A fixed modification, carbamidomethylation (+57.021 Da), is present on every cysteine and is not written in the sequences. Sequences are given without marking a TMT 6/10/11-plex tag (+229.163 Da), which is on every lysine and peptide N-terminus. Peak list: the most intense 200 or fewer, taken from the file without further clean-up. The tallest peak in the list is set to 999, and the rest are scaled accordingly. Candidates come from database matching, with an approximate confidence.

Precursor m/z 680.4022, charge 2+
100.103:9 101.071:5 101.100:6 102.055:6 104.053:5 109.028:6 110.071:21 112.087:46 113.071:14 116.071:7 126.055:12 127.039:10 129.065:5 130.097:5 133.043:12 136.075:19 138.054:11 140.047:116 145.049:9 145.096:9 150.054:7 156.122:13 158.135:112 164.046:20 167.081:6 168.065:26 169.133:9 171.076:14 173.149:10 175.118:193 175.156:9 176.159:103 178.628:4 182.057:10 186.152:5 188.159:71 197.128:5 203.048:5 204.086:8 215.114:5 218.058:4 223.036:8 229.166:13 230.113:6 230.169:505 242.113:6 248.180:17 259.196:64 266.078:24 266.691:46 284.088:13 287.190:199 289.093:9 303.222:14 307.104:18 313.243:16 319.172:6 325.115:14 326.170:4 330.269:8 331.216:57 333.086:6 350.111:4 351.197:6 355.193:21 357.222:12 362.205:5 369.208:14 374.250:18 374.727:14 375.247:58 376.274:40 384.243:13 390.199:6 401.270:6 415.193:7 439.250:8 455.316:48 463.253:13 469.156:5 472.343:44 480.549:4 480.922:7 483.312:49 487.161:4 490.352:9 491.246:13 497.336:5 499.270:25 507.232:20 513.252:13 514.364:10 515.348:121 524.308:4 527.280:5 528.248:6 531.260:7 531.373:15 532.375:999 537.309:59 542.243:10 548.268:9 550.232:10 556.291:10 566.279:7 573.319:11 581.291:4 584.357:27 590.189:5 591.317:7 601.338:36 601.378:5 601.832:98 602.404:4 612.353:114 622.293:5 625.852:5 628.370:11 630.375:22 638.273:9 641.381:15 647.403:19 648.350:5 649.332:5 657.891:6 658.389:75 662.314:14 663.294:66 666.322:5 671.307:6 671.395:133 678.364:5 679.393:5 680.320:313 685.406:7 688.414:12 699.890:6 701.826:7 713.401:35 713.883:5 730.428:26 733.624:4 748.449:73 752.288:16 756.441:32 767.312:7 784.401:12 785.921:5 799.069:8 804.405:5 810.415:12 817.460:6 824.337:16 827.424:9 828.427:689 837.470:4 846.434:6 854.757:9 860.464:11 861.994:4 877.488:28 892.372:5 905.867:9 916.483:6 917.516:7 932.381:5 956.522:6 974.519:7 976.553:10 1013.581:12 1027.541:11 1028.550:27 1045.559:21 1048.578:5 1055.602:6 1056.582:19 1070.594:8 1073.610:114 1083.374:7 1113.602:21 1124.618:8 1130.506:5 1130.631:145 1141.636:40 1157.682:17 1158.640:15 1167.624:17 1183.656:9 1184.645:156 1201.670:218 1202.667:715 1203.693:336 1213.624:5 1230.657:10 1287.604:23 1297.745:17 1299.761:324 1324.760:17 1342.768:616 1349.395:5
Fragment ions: 532.375 = y2, 828.427 = b6, 230.169 = intact tag, 287.190 = b1, 175.118 = y1, 671.395 = p-H2O^2, 515.348 = y2-NH3, 1073.610 = y7, 612.353 = b4, 748.449 = y4, 259.196 = a1, 537.309 = y7^2, 483.312 = b3, 455.316 = a3, 112.087 = imm. R-NH3, 713.401 = b5, 877.488 = y5, 584.357 = a4, 630.375 = y3-NH3, 647.403 = y3, 1056.582 = y7-NH3, 374.727 = y4^2, 384.243 = b2, 810.415 = b6-H2O, 860.464 = y5-NH3, 514.364 = y2-H2O, 542.243 = internal PVETD, 976.553 = y6, 439.250 = y5^2, 685.406 = a5, 1055.602 = y7-H2O, 102.055 = imm. E, 326.170 = internal PVE
Likeliest peptide: GPVETDKR [99%]
Mods: only the fixed ones
Elemental formula: C53[13C]8H104N14[15N]2O18
Theoretical neutral mass: 1358.7924 Da
Share of listed intensity explained: 41%
Taxon: Nematostella vectensis
Neutral mass: 1358.790 Da
Order not shown by the fragments: none

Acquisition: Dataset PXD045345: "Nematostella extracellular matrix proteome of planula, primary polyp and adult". The material is from Nematostella vectensis. The sample: material: decellularized mesoglea (extracellular matrix). The digest was prepared with trypsin. MS instrument: Q Exactive.